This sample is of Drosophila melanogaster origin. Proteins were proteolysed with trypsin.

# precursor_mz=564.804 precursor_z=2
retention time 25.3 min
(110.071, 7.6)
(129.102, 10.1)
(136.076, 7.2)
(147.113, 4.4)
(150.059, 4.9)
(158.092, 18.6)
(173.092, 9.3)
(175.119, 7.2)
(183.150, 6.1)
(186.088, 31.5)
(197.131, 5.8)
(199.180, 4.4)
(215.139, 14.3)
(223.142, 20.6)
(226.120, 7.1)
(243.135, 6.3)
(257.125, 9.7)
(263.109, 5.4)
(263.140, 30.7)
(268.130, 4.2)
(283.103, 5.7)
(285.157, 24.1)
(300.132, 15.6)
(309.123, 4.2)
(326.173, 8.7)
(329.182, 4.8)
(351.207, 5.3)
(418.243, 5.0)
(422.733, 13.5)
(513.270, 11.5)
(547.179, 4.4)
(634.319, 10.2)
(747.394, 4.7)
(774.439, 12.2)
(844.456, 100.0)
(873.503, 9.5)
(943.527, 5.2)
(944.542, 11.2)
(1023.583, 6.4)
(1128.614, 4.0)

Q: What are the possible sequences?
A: NAVPLSESVGR
Conf.: 99%

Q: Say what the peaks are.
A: 158.092 a2 | 175.119 y1 | 186.088 b2 | 197.131 internal-VP | 268.130 b3-NH3 | 285.157 b3 | 418.243 y4 | 422.733 y8²⁺ | 634.319 y6 | 844.456 y8 | 943.527 y9 | 1128.614 parent

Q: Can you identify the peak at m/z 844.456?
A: The peak at m/z 844.456 is y8: the last 8 residues (PLSESVGR), charge 1+.

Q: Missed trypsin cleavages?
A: No missed sites.

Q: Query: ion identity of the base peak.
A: The peak at m/z 844.456 is y8: the last 8 residues (PLSESVGR), charge 1+.

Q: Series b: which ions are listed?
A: b2 and b3.